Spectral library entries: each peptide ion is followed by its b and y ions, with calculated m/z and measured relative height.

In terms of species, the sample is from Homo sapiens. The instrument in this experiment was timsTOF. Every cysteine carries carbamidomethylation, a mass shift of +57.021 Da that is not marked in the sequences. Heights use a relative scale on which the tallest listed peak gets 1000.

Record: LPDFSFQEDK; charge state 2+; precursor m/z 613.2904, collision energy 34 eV
<pre>
262.140; 756 y2
391.182; 163 y3
519.241; 1000 y4
666.309; 686 y5
707.340; 523 b6
753.341; 360 y6
900.410; 360 y7
1015.437; 128 y8
1112.490; 546 y9
</pre>

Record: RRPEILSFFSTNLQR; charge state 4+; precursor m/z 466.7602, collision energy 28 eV
<pre>
270.156; 642 b4(2+)
303.178; 717 y2
313.210; 658 b2
416.262; 467 y3
426.756; 1000 b7(2+)
500.290; 850 b8(2+)
530.305; 850 y4
539.305; 550 b4
573.825; 467 b9(2+)
617.341; 900 b10(2+)
631.352; 617 y5
718.384; 625 y6
852.505; 483 b7
999.573; 225 b8
</pre>

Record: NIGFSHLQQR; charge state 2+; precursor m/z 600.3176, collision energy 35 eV
<pre>
228.134; 435 b2
285.156; 421 b3
431.236; 397 y3
544.320; 785 y4
656.315; 177 b6
681.379; 813 y5
768.411; 545 y6
769.399; 689 b7
915.480; 325 y7
972.501; 1000 y8
</pre>

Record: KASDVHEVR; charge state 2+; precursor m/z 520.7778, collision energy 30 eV
<pre>
274.187; 529 y2
402.198; 309 b4
403.230; 175 y3
501.267; 150 b5
540.289; 468 y4
638.326; 268 b6
639.357; 646 y5
754.384; 350 y6
767.368; 217 b7
841.416; 1000 y7
866.437; 175 b8
912.453; 535 y8
</pre>

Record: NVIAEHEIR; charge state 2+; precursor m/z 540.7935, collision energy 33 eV
<pre>
214.119; 330 b2
288.203; 197 y2
327.203; 222 b3
417.246; 153 y3
554.305; 591 y4
664.341; 409 b6
683.347; 143 y5
754.384; 1000 y6
867.468; 552 y7
</pre>

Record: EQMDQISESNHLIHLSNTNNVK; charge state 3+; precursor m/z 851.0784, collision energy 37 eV
<pre>
258.108; 603 b2
360.224; 754 y3
504.176; 397 b4
575.315; 603 y5
626.854; 786 y11(2+)
745.319; 619 b6
776.390; 198 y7
795.921; 357 y14(2+)
831.881; 278 b14(2+)
860.442; 421 y15(2+)
889.474; 500 y8
903.958; 619 y16(2+)
960.500; 707 y17(2+)
1026.533; 341 y9
1082.043; 1000 y19(2+)
1147.563; 421 y20(2+)
</pre>